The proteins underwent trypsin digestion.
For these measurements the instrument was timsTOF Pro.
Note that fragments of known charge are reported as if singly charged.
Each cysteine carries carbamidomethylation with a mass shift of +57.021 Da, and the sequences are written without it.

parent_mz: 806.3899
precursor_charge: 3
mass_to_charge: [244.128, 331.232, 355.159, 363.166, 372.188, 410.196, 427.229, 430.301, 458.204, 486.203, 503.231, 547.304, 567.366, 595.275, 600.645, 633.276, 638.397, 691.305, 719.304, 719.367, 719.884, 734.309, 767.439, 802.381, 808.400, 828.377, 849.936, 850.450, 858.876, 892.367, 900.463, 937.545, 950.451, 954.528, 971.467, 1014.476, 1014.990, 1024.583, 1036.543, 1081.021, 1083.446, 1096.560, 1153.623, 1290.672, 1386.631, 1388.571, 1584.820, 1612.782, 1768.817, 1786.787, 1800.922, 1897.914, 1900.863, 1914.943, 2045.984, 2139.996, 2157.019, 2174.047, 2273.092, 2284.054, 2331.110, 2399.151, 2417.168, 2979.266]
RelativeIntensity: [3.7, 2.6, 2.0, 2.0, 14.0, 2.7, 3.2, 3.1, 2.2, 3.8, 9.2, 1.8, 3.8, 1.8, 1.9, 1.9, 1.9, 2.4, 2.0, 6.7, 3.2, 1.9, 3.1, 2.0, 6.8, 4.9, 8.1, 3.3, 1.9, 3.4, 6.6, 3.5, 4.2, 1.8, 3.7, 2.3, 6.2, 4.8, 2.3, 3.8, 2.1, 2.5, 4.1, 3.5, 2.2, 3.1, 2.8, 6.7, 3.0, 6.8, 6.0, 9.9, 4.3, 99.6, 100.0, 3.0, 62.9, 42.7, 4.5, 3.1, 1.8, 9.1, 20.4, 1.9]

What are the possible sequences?
SGVQMN(deam)TNFFHESGLEAHVALK
Conf.: firm, 98%

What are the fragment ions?
244.128 (b3), 331.232 (y3), 355.159 (b4-NH3), 363.166 (int. TNF), 372.188 (b4), 430.301 (y4), 486.203 (b5-NH3), 503.231 (b5), 567.366 (y5), 638.397 (y6), 691.305 (a7), 719.304 (b7), 719.367 (y13²⁺), 767.439 (y7), 849.936 (y15²⁺), 900.463 (y16²⁺), 937.545 (y9), 1014.476 (y18-H2O²⁺), 1014.990 (y18-NH3²⁺), 1024.583 (y10), 1153.623 (y11), 1290.672 (y12), 1584.820 (y14), 1897.914 (y17-NH3), 1914.943 (y17), 2045.984 (y18), 2139.996 (b20-H2O), 2157.019 (y19-NH3), 2174.047 (y19), 2273.092 (y20), 2417.168 (parent)

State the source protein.
Apolipoprotein B-100 (APOB, P04114), residues 897 to 918.